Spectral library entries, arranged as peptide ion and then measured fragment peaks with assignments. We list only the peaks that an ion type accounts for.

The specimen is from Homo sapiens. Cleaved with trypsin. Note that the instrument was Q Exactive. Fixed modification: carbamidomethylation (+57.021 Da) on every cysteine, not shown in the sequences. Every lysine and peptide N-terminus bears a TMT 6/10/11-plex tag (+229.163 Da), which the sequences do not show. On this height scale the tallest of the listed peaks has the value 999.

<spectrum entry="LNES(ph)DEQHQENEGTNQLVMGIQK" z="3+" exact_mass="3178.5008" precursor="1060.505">
<MZ>110.071 226.081 230.169 240.097 243.108 244.092 258.108 266.124 288.137 315.259 343.253 376.274 377.156 395.167 457.295 486.322 487.306 504.332 558.344 582.777 586.337 617.416 646.806 655.359 674.437 711.327 768.349 768.847 770.385 805.477 832.869 868.365 899.426 904.545 968.923 1017.627 1027.484 1125.460 1128.660 1145.687 1164.546 1292.605</MZ>
<i>822 70 999 51 59 78 65 160 50 107 264 567 69 59 208 64 151 517 60 90 188 186 133 143 662 82 56 67 472 692 115 86 243 317 83 121 536 82 44 73 185 72</i>
<annotation>"imm(H)" "internal-NE-18" "cleaved tag" "internal-EQ-18" "internal-NQ" "internal-NE" "internal-EQ" "internal-QH" "internal-VMG" "a1" "b1" "y1" "internal-EQH-18" "internal-EQH" "b2" "y2-18" "y2-17" "y2" "a3" "b8-98^2+" "b3" "y3" "b9-98^2+" "b4-98" "y4" "b10-98^2+" "b11-98^2+" "b11-98^2+ isotope" "b5-98" "y5" "b12-98^2+" "b5" "b6-98" "y6" "b15-98^2+" "y7" "b7-98" "b7" "y8-17" "y8" "b8-98" "b9-98"</annotation>
</spectrum>
Est. probability: 0.99

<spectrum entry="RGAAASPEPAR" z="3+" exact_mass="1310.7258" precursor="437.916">
<MZ>112.087 115.087 141.102 143.082 157.097 157.108 158.093 159.077 167.081 169.097 175.119 185.092 193.639 199.108 209.092 222.150 227.103 229.129 230.170 246.156 257.669 276.151 285.156 293.187 324.156 325.199 326.182 328.706 343.209 363.216 372.222 386.270 411.744 420.748 426.266 443.294 454.241 472.252 476.265 485.270 486.334 497.303 514.331 557.373 568.341 569.304 585.366 628.409 639.378 656.400 715.441 725.426 726.412 727.370 743.435 798.408 926.469 941.539 952.506 969.531</MZ>
<i>103 131 132 29 59 34 190 29 25 135 862 74 78 235 34 54 196 81 117 56 51 27 53 96 37 57 353 144 999 147 303 58 49 37 172 28 99 121 23 238 39 489 72 87 449 443 138 121 222 148 186 146 90 50 176 41 50 83 24 54</i>
<annotation>"imm(R-17)" "internal-AA-28" "internal-PA-28" "internal-AA" "internal-SP-28" "y1-18" "y1-17" "internal-AS" "internal-SP-18" "internal-PA" "y1" "internal-SP" "b1^2+" "internal-PE-28" "internal-PE-18" "b2^2+" "internal-PE" "y2-17" "cleaved tag" "y2" "b3^2+" "y5-18^2+" "y5^2+" "b4^2+" "internal-PEP" "y3-18" "y3-17" "b5^2+" "y3" "b6-18^2+" "b6^2+" "b1" "b7-18^2+" "b7^2+" "b2-17" "b2" "y4-18" "y4" "b8-18^2+" "b8^2+" "a3" "b3-17" "b3" "a4" "b4-17" "y5" "b4" "a5" "b5-17" "b5" "a6" "b6-18" "b6-17" "y7" "b6" "y8" "y10" "a8" "b8-17" "b8"</annotation>
</spectrum>
Est. probability: 0.99

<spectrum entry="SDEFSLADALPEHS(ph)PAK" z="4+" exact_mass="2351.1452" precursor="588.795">
<MZ>110.071 120.081 157.133 159.076 173.128 185.128 187.071 199.107 201.123 227.102 230.170 249.098 258.108 267.108 289.207 300.155 305.064 317.201 346.151 364.160 375.726 376.275 414.218 424.714 432.228 440.249 447.312 480.230 488.773 526.356 533.276 537.762 543.260 544.365 545.317 561.271 594.306 613.386 680.344 693.353 708.338 750.444 767.376 777.359 795.370 879.484 880.462 890.443 908.454 976.539 1094.517</MZ>
<i>503 745 66 75 159 41 174 59 43 53 430 83 201 75 32 104 79 53 54 65 489 442 32 138 598 27 137 42 278 28 246 190 33 962 26 999 29 298 218 26 463 158 191 748 658 29 33 46 66 162 46</i>
<annotation>"imm(H)" "imm(F)" "internal-LA-28" "internal-AD-28" "internal-SL-28" "internal-LA" "internal-AD" "internal-PE-28" "internal-SL" "internal-PE" "cleaved tag" "internal-EH-18" "internal-ADA" "internal-EH" "a1" "internal-LAD" "internal-HS(ph)" "b1" "internal-PEH-18" "internal-PEH" "y5-98^2+" "y1" "b2-18" "y5^2+" "b2" "y6-98^2+" "y2" "y6-18^2+" "y7-98^2+" "y3-18" "a3" "y7^2+" "b3-18" "y3" "y8-98^2+" "b3" "y8^2+" "y4-98" "a4" "y4-18" "b4" "y5-98" "a5" "b5-18" "b5" "y6-98" "a6" "b6-18" "b6" "y7-98" "b8"</annotation>
</spectrum>
Est. probability: 0.99